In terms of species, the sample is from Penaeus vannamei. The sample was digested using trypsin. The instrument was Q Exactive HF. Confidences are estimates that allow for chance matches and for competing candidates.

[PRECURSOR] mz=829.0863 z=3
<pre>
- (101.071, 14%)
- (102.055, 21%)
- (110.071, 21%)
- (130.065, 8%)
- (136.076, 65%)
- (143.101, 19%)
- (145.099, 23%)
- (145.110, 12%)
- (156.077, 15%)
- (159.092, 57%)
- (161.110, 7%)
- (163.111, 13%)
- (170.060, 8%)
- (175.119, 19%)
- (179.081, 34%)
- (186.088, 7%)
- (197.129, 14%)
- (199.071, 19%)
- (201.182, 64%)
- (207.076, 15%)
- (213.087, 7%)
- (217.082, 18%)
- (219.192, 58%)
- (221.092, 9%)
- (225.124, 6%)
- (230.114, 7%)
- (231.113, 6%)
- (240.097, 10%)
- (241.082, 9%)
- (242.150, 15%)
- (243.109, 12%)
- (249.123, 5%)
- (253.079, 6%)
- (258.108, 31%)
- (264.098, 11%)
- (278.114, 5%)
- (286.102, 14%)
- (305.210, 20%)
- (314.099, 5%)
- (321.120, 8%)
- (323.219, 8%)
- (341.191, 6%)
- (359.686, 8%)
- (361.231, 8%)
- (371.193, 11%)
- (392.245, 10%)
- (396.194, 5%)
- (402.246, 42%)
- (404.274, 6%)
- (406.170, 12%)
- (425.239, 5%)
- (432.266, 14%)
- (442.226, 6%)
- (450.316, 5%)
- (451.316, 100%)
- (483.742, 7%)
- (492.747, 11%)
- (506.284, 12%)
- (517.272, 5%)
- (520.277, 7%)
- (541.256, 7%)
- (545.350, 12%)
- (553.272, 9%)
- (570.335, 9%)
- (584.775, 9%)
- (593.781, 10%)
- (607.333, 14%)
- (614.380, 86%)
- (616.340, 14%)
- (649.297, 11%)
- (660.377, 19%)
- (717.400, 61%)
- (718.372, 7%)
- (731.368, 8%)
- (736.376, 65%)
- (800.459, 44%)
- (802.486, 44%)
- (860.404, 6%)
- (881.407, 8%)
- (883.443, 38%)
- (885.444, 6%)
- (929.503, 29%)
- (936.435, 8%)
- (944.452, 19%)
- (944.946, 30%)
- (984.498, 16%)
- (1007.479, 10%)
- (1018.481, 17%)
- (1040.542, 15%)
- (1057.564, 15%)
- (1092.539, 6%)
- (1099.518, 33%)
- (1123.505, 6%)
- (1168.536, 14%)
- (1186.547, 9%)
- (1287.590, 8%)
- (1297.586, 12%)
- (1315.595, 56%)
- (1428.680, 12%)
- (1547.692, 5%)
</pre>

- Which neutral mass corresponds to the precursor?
  2484.237 Da, obtained as 3 × (m/z − 1.00728).

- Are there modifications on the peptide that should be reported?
  Yes, the following: an iTRAQ 8-plex tag on the N-terminus and an iTRAQ 8-plex tag on K15.

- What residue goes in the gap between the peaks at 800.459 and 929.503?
  Gap 129.044: glutamate (E), residue mass 129.043.

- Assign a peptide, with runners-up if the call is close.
  (itraq8)-SNTEFTDSEIQEWYK(itraq8) (confidence 0.99)

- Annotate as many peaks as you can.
  101.071: imm. Q
102.055: imm. E
136.076: imm. Y
159.092: imm. W
305.210: whole tag
371.193: int(EIQ)
392.245: b1
451.316: y1
506.284: b2
520.277: y5-H2O++
607.333: b3
614.380: y2
718.372: b4-H2O
736.376: b4
800.459: y3
883.443: b5
929.503: y4
984.498: b6
1040.542: y5-NH3
1057.564: y5
1099.518: b7
1168.536: b8-H2O
1186.547: b8
1287.590: a9
1297.586: b9-H2O
1315.595: b9
1428.680: b10

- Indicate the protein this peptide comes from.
  Putative Ca2+ sensor (C7M84_016142, A0A423SNS5), residues 18 to 32.